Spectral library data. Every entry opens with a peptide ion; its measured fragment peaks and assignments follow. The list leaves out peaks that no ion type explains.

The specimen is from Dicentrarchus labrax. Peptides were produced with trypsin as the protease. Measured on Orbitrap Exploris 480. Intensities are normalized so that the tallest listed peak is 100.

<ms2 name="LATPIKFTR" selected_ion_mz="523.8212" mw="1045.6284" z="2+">
<x>120.08 145.10 157.13 173.09 175.12 183.15 185.13 211.14 286.18 381.24 422.76 431.76 458.27 514.82 515.31 551.33 664.41 761.47 862.52 933.55</x>
<h>14 6 30 11 25 52 60 17 12 65 20 38 9 13 5 31 17 100 18 11</h>
<ann>"immonium F" "int AT-CO" "a2" "int AT" "y1" "int PI-CO" "b2" "int PI" "b3" "y6^2" "y7-H2O^2" "y7^2" "y8-H2O^2" "p-H2O^2" "p-NH3^2" "y4" "y5" "y6" "y7" "y8"</ann>
</ms2>
Probability: 99%

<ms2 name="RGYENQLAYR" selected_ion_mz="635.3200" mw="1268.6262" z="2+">
<x>136.08 157.11 158.09 175.12 197.10 207.11 214.13 235.11 310.64 321.16 338.18 366.16 374.67 392.19 409.22 431.21 489.21 506.23 522.30 620.28 626.32 626.81 650.36 720.34 731.31 747.38 748.34 764.41 833.43 844.40 861.42 893.45 904.46 915.43 932.46 1056.51 1067.53 1078.51 1095.52 1113.53</x>
<h>20 11 8 45 3 3 2 3 2 18 4 2 7 6 4 4 3 9 3 5 10 100 2 3 4 2 16 11 7 3 12 4 5 8 24 5 16 2 16 24</h>
<ann>"immonium Y" "y1-H2O" "y1-NH3" "y1" "b2-NH3" "int AY-CO" "b2" "int AY" "b5^2" "y2-NH3" "y2" "b6-NH3^2" "b6^2" "y3-NH3" "y3" "b7^2" "b4-NH3" "b4" "y4" "b5" "p-H2O^2" "p-NH3^2" "y5" "a6" "b6-NH3" "y6-NH3" "b6" "y6" "a7" "b7-NH3" "b7" "y7" "a8" "b8-NH3" "b8" "y8" "a9" "b9-NH3" "b9" "y9"</ann>
</ms2>
Probability: 99%

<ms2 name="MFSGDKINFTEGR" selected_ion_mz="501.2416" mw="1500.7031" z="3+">
<x>120.08 175.12 232.14 251.12 462.23 482.77 540.28 568.79 603.80 609.30 612.30 685.84 723.34 836.42</x>
<h>100 63 25 87 22 13 14 17 14 23 65 23 81 57</h>
<ann>"immonium F" "y1" "y2" "a2" "y4" "y8^2" "y9^2" "y10^2" "y11-NH3^2" "y5" "y11^2" "y12^2" "y6" "y7"</ann>
</ms2>
Probability: 99%

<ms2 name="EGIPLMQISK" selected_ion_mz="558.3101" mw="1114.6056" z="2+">
<x>129.10 130.09 147.11 159.08 169.06 183.15 187.07 211.14 234.14 260.11 272.16 300.16 342.19 347.23 373.19 408.74 470.24 475.29 583.33 606.33 719.41 816.46</x>
<h>42 12 21 5 19 27 54 18 14 9 5 9 7 9 7 62 29 10 15 38 28 100</h>
<ann>"y1-H2O" "y1-NH3" "y1" "a2" "b2-H2O" "int IP-CO" "b2" "int IP" "y2" "int MQ" "a3" "b3" "int PLM" "y3" "int LMQ" "y7^2" "int PLMQ" "y4" "int PLMQI" "y5" "y6" "y7"</ann>
</ms2>
Probability: 99%